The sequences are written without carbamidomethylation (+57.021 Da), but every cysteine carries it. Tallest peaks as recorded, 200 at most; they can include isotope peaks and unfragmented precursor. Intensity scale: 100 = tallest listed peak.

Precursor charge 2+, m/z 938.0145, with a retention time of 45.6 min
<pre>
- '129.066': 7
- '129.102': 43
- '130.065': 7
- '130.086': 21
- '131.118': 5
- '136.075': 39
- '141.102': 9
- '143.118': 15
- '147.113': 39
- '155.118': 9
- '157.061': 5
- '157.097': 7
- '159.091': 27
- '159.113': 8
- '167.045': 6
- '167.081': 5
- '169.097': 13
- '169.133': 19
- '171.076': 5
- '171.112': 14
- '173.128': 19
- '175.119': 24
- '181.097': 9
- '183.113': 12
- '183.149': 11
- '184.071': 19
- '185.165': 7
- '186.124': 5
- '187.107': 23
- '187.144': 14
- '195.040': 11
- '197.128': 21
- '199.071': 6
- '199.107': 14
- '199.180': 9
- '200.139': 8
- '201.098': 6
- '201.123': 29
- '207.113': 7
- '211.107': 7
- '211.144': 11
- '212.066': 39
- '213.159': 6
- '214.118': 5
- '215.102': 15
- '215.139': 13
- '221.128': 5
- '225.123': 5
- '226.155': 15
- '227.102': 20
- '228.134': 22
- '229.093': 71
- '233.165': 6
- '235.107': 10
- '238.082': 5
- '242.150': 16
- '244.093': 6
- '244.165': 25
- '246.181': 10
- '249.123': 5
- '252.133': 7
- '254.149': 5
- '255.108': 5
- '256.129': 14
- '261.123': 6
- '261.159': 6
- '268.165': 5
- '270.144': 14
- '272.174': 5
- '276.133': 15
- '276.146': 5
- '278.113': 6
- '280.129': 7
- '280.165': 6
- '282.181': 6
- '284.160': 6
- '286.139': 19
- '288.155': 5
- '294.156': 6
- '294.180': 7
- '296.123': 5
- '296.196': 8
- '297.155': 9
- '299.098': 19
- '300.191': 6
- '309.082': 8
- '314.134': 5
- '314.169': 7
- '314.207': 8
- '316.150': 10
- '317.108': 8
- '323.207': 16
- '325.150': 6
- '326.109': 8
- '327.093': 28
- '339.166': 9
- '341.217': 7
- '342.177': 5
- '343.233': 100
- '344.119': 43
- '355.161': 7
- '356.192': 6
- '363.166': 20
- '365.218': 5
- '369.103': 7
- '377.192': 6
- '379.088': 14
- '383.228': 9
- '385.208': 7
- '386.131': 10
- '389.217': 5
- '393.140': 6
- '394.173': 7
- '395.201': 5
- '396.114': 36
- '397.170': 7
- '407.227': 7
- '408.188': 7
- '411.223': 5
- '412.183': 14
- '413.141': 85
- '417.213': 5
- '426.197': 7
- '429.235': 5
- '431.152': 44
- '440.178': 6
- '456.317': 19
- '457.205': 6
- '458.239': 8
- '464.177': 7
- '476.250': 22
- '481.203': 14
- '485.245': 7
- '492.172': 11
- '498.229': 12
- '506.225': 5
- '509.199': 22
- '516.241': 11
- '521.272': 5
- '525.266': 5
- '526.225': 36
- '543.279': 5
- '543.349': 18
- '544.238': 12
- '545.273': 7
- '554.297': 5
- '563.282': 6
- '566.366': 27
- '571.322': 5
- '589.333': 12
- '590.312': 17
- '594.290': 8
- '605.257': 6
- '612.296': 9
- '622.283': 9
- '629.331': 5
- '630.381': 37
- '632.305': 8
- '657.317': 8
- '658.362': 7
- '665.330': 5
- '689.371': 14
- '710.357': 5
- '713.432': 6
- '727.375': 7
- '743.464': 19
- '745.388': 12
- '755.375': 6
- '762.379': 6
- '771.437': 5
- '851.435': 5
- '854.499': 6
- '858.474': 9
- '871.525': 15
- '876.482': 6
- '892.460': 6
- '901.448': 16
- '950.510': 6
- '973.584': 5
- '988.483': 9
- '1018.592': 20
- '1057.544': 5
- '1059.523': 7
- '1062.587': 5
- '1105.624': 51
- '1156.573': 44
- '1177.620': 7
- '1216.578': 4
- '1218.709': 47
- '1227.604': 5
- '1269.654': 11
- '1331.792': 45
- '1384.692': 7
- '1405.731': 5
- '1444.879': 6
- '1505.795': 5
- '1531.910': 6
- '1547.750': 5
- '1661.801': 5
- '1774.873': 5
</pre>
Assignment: NNDSIILSFQISSLPVK (near certain, 99%)
Mods: none
Matched intensity: 47%
Backbone bonds with an ion: 15 of 16
Protein match: Mediator of RNA polymerase II transcription subunit 14 (PF3D7_0709300, Q8IBZ6)
Observed mass: 1874.014 Da
Annotated peaks: 129.102 -> y_1-H2O, 130.086 -> y_1-NH3, 147.113 -> y_1, 169.133 -> int(PV-CO), 173.128 -> int(SI-CO), 183.113 -> int(SI-H2O), 183.149 -> int(LP-CO), 197.128 -> int(PV), 201.098 -> a_2, 201.123 -> int(SI), 207.113 -> int(SF-CO), 211.144 -> int(LP), 212.066 -> b_2-NH3, 229.093 -> b_2, 235.107 -> int(SF), 242.150 -> int(QI), 246.181 -> y_2, 270.144 -> int(ISS-H2O), 276.133 -> int(FQ), 288.155 -> int(ISS), 296.196 -> int(SII-H2O), 299.098 -> int(NDS-H2O), 314.207 -> int(SII), 316.150 -> int(DSI), 317.108 -> int(NDS), 326.109 -> b_3-H2O, 327.093 -> b_3-NH3, 343.233 -> y_3, 344.119 -> b_3, 363.166 -> int(SFQ), 385.208 -> int(SSLP), 389.217 -> int(FQI), 413.141 -> b_4-H2O, 429.235 -> int(DSII), 431.152 -> b_4, 456.317 -> y_4, 476.250 -> int(LSFQ), 516.241 -> a_5, 526.225 -> b_5-H2O, 543.349 -> y_5, 544.238 -> b_5, 630.381 -> y_6, 657.317 -> b_6, 743.464 -> y_7, 854.499 -> y_8-NH3, 871.525 -> y_8, 1018.592 -> y_9, 1105.624 -> y_10, 1218.709 -> y_11, 1331.792 -> y_12, 1444.879 -> y_13, 1531.910 -> y_14

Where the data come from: Sample from Plasmodium falciparum 3D7. Experimental condition: strain: 3D7; genotype: PfMed31 HA-tagged; treatment: bait: PfMed31-HA. The digestion used trypsin. The data come from Q Exactive.